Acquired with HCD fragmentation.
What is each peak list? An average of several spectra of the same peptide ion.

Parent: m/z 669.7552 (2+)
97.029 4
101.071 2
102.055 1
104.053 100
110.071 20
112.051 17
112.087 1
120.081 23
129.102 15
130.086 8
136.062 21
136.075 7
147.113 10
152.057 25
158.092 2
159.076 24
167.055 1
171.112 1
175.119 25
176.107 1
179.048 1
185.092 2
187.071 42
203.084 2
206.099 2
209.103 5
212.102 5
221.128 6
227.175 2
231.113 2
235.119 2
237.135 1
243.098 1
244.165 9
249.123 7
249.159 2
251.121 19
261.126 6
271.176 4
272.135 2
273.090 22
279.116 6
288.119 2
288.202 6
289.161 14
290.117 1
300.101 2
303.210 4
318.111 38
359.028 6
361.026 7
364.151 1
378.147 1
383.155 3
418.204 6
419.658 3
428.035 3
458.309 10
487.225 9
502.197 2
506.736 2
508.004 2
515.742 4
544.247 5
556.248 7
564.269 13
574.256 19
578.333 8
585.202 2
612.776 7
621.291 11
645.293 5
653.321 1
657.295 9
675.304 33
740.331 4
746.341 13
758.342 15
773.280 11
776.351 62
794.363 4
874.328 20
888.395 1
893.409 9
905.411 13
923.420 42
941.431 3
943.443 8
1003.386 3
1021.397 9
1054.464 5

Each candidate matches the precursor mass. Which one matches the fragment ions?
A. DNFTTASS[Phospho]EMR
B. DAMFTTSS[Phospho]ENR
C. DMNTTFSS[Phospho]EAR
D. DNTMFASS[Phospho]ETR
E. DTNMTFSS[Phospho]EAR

Best fit: B
Matched b and y ion counts: 1 for A, 9 for B, 1 for C, 1 for D and 1 for E.

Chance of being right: 0.95
What each peak is:
- 175.119: y1
- 289.161: y2
- 418.204: y3
- 585.202: y4
- 773.280: y6
- 874.328: y7
- 1021.397: y8
- 187.071: b2
- 318.111: b3
- 158.092: y1-NH3
- 272.135: y2-NH3
- 487.225: y4-H3PO4
- 574.256: y5-H3PO4
- 675.304: y6-H3PO4
- 776.351: y7-H3PO4
- 923.420: y8-H3PO4
- 1003.386: y8-H2O
- 502.197: y8-H2O^2
- 1054.464: y9-H3PO4
- 300.101: b3-H2O
- 159.076: a2
- 290.117: a3
- 203.084: internal-AM
- 221.128: internal-FT-CO
- 231.113: internal-FT-H2O
- 249.123: internal-FT
- 251.121: internal-MF-CO
- 279.116: internal-MF
- 102.055: imm(E)
- 104.053: imm(M)
- 112.087: imm(R-NH3)
- 120.081: imm(F)